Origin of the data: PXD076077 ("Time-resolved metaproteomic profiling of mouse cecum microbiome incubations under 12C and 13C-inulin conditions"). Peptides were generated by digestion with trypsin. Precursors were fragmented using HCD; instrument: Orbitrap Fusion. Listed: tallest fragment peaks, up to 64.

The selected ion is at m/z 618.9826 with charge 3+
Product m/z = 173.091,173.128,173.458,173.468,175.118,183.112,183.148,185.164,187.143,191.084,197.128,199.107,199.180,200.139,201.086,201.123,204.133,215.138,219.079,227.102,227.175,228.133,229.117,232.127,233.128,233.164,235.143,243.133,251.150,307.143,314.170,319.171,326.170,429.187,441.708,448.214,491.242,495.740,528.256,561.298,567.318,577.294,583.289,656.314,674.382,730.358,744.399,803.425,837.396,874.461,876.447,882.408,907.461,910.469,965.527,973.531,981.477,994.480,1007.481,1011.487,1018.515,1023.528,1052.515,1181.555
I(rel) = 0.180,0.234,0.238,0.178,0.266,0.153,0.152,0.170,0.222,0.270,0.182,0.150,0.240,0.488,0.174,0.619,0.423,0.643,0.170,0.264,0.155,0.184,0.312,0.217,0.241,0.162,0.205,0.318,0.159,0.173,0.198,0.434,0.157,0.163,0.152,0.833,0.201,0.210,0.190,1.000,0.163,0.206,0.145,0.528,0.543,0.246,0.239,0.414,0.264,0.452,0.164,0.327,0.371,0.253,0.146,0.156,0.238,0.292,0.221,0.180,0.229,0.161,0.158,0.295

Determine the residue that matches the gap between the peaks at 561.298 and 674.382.
Spacing 113.084 -> leucine or isoleucine (L/I), residue mass 113.084.

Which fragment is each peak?
175.118 is y1, 319.171 is y3, 448.214 is y4, 561.298 is y5, 674.382 is y6, 803.425 is y7, 874.461 is y8, 973.531 is y9, 429.187 is b3, 528.256 is b4, 656.314 is b5, 882.408 is b7, 441.708 is b7²⁺, 981.477 is b8, 491.242 is b8²⁺, 1052.515 is b9, 1181.555 is b10, 314.170 is int(AEL), 326.170 is int(PEV)

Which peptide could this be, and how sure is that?
- YQHVQPEVAELIESGR, 99%

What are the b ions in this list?
b3, b4, b5, b7, b8, b9 and b10.

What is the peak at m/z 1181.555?
The signal at m/z 1181.555 is annotated b10: the first 10 residues (YQHVQPEVAE), charge 1+.